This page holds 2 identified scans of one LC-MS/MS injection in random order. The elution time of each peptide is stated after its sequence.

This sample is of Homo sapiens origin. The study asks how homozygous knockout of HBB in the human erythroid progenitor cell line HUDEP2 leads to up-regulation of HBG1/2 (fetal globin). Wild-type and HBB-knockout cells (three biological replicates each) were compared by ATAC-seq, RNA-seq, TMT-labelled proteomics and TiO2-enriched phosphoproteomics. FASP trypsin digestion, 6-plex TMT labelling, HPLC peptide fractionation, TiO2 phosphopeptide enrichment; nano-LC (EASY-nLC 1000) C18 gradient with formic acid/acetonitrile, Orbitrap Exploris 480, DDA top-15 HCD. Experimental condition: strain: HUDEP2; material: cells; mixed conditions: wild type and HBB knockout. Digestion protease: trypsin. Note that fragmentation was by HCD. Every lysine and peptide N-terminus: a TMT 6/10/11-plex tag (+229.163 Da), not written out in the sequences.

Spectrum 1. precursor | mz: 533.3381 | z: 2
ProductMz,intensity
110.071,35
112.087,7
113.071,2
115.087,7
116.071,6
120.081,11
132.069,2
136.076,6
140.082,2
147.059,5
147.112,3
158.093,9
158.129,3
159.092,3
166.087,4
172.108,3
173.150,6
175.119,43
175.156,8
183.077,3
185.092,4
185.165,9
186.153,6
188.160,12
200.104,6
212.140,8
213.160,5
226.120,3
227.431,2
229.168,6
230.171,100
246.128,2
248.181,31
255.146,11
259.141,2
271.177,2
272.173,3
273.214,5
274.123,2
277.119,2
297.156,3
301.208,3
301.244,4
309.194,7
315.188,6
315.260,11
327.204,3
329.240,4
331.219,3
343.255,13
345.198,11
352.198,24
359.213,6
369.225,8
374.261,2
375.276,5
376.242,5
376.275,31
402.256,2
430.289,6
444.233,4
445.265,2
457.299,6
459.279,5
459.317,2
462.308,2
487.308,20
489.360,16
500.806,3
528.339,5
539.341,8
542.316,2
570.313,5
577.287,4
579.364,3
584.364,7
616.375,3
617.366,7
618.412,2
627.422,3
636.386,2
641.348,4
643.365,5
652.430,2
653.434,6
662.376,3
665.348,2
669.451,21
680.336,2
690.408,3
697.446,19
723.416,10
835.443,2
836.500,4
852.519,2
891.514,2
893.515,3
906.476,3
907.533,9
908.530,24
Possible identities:
1. LSGPLPPR | fairly confident, 90%
Peak annotations: 230.171 is whole tag | 175.119 is y(1) | 352.198 is y(3)-NH3 | 669.451 is a(5) | 487.308 is b(3) | 697.446 is b(5) | 343.255 is b(1) | 315.260 is a(1) | 255.146 is y(2)-NH3 | 723.416 is y(7) | 158.093 is y(1)-NH3 | 369.225 is y(3) | 112.087 is imm R-NH3 | 584.364 is b(4) | 430.289 is b(2) | 272.173 is y(2) | 579.364 is y(5) | 636.386 is y(6) | 459.317 is a(3)
tR = 60.0 min

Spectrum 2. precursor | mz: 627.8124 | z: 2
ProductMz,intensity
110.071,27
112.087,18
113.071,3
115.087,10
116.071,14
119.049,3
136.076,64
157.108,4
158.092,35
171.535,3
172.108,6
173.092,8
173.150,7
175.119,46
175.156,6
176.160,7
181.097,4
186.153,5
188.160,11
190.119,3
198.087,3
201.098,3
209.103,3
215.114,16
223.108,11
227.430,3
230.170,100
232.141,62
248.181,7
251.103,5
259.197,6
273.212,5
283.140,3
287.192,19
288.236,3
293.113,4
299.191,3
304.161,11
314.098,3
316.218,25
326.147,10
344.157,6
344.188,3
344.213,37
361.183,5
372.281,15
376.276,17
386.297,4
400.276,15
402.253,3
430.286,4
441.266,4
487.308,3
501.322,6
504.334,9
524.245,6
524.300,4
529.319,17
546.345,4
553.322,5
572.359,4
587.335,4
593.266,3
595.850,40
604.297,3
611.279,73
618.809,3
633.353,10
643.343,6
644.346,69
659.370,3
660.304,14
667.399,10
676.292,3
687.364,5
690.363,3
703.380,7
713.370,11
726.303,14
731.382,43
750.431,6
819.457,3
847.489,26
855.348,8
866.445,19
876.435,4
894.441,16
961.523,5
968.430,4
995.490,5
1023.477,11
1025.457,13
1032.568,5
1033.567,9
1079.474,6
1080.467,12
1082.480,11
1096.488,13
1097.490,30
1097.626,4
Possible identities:
1. GLEDSYEGR | confident, 99%
Peak annotations: 230.170 is whole tag | 611.279 is y(5) | 644.346 is b(4) | 136.076 is imm Y | 232.141 is y(2) | 175.119 is y(1) | 731.382 is b(5) | 158.092 is y(1)-NH3 | 866.445 is a(6) | 287.192 is b(1) | 112.087 is imm R-NH3 | 529.319 is b(3) | 894.441 is b(6) | 215.114 is y(2)-NH3 | 372.281 is a(2) | 400.276 is b(2) | 726.303 is y(6) | 713.370 is b(5)-H2O | 1023.477 is b(7) | 223.108 is internal SY-CO | 855.348 is y(7) | 703.380 is a(5) | 344.157 is y(3)-NH3 | 259.197 is a(1) | 501.322 is a(3) | 524.245 is y(4) | 361.183 is y(3) | 251.103 is internal SY | 995.490 is a(7) | 968.430 is y(8) | 157.108 is y(1)-H2O | 293.113 is internal YE | 876.435 is b(6)-H2O | 593.266 is y(5)-H2O | 618.809 is precursor-H2O²⁺
tR = 39.7 min